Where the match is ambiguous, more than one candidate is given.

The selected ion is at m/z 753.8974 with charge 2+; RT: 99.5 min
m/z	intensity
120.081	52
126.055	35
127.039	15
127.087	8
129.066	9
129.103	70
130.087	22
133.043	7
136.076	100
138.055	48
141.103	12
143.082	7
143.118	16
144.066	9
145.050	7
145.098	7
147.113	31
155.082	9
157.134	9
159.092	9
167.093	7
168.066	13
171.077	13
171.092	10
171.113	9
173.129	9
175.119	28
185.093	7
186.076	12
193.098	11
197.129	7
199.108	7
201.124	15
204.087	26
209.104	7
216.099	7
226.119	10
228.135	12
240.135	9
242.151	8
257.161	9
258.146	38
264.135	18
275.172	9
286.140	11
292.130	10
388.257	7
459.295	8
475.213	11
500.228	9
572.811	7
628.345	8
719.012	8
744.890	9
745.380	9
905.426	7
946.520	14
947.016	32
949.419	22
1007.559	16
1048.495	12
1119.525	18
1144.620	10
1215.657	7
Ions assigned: [(120.081, "F immonium"), (129.103, "y1-H2O"), (130.087, "y1-NH3"), (147.113, "y1"), (257.161, "y2-H2O"), (258.146, "y2-NH3"), (264.135, "a2"), (275.172, "y2"), (292.130, "b2"), (388.257, "y3"), (459.295, "y4"), (475.213, "b8(2+)"), (500.228, "b4"), (572.811, "y10(2+)"), (744.890, "p-H2O(2+)"), (745.380, "p-NH3(2+)"), (949.419, "b8"), (1007.559, "y9"), (1048.495, "b9"), (1119.525, "b10"), (1144.620, "y10"), (1215.657, "y11")]
Proposed sequence: (+57.02)-SFAHSSFQVALQK
Confidence: 60%
Next best: something else 40%
Measured neutral mass: 1505.780 Da

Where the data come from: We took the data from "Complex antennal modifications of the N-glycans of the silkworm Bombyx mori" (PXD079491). The specimen is from Bombyx mori. Recorded for this sample: extract: HILIC glycopeptide enrichment, trypsin in-solution digest. Protease used: trypsin. Instrument: Q Exactive HF; fragmentation: HCD.